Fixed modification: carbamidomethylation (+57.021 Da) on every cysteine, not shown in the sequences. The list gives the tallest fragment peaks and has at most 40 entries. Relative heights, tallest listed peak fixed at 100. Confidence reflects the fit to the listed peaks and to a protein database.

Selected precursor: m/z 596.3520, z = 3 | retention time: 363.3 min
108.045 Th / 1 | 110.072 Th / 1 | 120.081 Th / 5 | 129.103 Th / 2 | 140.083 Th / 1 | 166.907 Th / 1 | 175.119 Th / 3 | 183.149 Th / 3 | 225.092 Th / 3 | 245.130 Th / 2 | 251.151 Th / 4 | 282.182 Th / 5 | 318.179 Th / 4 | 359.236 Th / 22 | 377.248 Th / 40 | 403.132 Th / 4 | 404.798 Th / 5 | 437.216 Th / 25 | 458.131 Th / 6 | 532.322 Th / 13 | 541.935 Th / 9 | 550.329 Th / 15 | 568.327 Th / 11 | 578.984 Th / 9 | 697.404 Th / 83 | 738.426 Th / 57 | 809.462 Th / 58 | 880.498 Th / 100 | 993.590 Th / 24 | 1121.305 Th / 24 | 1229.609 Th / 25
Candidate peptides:
* HILSVFPLAAGIFFVR	99%
Mods: none
Calculated mass: 1786.0294 Da
Error: +2.7 ppm
Backbone bonds with an ion: 9 of 15
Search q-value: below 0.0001
Protein match: Ceramide synthase 5 (CERS5, Q8N5B7)
Residues: 46-61
Taxon: Homo sapiens
Precursor neutral mass: 1786.034 Da
Residues whose order the peaks leave open: H1-I2, L3-V5, G11-I12, F13-V15
Fragment assignments: 110.072 = immonium H, 120.081 = immonium F, 175.119 = y1, 245.130 = internal-FP, 251.151 = b2, 282.182 = internal-PLA, 318.179 = internal-GIF, 532.322 = b5-H2O, 550.329 = b5, 568.327 = y4, 697.404 = b6, 738.426 = y6, 809.462 = y7, 880.498 = y8, 993.590 = y9

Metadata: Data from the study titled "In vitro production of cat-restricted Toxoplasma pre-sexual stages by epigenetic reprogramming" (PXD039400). The study's record names Homo sapiens and Toxoplasma gondii RH. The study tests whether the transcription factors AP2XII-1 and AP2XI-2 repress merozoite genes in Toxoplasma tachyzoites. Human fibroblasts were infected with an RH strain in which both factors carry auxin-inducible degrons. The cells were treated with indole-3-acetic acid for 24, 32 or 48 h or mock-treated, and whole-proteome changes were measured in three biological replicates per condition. Enzyme used for proteolysis: trypsin. Mass spectrometer: Q Exactive HF.